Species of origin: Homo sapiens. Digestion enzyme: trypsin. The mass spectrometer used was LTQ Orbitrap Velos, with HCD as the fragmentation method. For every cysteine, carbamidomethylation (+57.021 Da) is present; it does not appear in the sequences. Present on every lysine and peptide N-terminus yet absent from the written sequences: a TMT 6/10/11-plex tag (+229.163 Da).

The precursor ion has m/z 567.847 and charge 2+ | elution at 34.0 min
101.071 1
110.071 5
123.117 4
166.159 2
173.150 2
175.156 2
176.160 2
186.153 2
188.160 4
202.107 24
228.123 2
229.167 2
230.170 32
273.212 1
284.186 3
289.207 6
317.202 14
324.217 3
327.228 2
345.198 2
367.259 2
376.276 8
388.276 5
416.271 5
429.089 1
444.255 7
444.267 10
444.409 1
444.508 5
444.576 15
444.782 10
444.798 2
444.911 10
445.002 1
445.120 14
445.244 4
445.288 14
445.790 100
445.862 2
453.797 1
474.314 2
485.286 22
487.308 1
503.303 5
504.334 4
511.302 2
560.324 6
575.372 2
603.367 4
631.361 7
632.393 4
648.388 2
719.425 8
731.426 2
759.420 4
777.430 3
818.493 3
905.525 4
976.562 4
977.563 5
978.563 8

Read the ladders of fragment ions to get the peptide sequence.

Precursor at m/z 567.847 and 2+, hence neutral mass 1133.679 Da.

Reading from the C-terminal end, the y series starts at water plus a proton (19.018):
y1 376.276: +357.258 = K(+229.16)
y2 504.334: +128.058 = Q
y3 575.372: +71.038 = A
y4 632.393: +57.021 = G
y5 719.425: +87.032 = S
y6 818.493: +99.068 = V
How far from the last y ion to MH+? 316.19 = S with the terminal +229.16

Beginning at a proton (1.007), read the b ions from the N-terminus:
b1 317.202: +316.195 = S with the terminal +229.16
b2 416.271: +99.069 = V
b3 503.303: +87.032 = S
b4 560.324: +57.021 = G
b5 631.361: +71.037 = A
b6 759.420: +128.059 = Q
Mass difference, last b ion to MH+ minus H2O: 357.26 = K(+229.16)

The matched sequence, SVSGAQK, has a theoretical mass of 1133.681 Da.

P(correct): 0.99
Fragment annotation: 230.170 cleaved tag; 317.202 b1; 376.276 y1; 719.425 y5; 631.361 b5; 289.207 a1; 560.324 b4; 416.271 b2; 503.303 b3; 388.276 a2; 504.334 y2; 632.393 y4; 759.420 b6; 603.367 a5; 818.493 y6; 575.372 y3; 731.426 a6; 487.308 y2-NH3; 101.071 Q immonium